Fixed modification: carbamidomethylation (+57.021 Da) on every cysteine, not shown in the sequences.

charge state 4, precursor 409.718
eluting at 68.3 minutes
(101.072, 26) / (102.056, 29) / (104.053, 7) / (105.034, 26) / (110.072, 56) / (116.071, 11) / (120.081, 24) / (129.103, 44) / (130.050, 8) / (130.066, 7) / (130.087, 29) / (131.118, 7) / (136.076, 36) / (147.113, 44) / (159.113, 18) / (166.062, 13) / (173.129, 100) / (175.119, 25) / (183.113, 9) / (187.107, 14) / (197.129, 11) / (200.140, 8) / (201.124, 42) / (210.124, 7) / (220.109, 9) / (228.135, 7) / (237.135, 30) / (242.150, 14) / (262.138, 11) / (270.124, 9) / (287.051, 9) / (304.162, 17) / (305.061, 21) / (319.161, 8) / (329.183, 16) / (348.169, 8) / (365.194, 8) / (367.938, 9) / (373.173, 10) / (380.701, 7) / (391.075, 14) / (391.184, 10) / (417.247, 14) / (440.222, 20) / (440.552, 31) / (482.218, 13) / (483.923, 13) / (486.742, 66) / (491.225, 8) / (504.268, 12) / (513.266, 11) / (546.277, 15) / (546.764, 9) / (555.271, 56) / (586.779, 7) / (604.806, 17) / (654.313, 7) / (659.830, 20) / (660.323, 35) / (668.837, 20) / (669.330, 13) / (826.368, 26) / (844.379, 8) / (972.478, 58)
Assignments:
y1 +K: 147.113
y2 +D: 262.138
y3 +G: 319.161
y7²⁺: 380.701
y9 +PD: 972.478
y9²⁺: 486.742
y10²⁺ +H: 555.271
y11²⁺ +V: 604.806
y12²⁺ +Q: 668.837
y13³⁺ +L: 483.923
b2 +VS: 187.107
y1-H2O: 129.103
y1-NH3: 130.087
y10-NH3²⁺: 546.764
y12-H2O²⁺: 659.830
y12-NH3²⁺: 660.323
a2: 159.113
internal-SLQ: 329.183
internal-QVH: 365.194
Imm-Q: 101.072
Imm-E: 102.056
Imm-H: 110.072
Putative IDs:
  VSLQVHPDRVGEGDK: 0.99
PTMs: none; Molecular formula: C69H114N22O24; Cleavages seen: 9 of 14; Source protein: DnaJ homolog subfamily C member 9 (DNAJC9, Q8WXX5); Location: 38-52; Species: Homo sapiens; Observed mass: 1634.843 Da

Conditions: The sample derives from Homo sapiens. Sample conditions: material: colorectal tissue, microdissected cells (FFPE); clinical group: adenoma. Proteolytic enzyme: trypsin. Dissociation method: HCD.